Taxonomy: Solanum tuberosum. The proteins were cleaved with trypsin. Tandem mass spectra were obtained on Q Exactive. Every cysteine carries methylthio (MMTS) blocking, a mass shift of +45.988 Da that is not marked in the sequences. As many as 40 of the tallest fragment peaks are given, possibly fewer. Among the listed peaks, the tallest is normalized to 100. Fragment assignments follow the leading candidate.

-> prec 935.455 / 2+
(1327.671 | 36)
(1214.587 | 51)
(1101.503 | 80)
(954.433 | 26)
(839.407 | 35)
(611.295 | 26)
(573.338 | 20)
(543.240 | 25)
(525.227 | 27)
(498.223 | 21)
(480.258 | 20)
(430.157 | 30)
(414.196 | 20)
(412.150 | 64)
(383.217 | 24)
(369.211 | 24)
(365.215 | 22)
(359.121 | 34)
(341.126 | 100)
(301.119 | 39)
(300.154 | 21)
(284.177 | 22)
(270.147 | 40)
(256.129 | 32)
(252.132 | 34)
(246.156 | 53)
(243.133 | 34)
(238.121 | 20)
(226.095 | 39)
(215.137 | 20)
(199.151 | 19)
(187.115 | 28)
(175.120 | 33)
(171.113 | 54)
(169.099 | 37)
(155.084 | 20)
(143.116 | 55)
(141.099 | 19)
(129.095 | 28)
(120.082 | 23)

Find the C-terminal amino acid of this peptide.
Arginine (R).

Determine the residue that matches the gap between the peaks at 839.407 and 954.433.
A difference of 115.026 is observed; it matches aspartate (D), residue mass 115.027.

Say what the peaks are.
175.120 y1, 480.258 y4, 611.295 y5, 839.407 y7, 954.433 y8, 1101.503 y9, 1214.587 y10, 1327.671 y11, 359.121 b3, 430.157 b4, 543.240 b5, 412.150 b4-H2O, 525.227 b5-H2O, 300.154 internal DAL, 414.196 internal NDAL, 120.082 F immonium

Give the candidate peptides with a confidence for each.
ENDALLIFDEVMTGFR 99%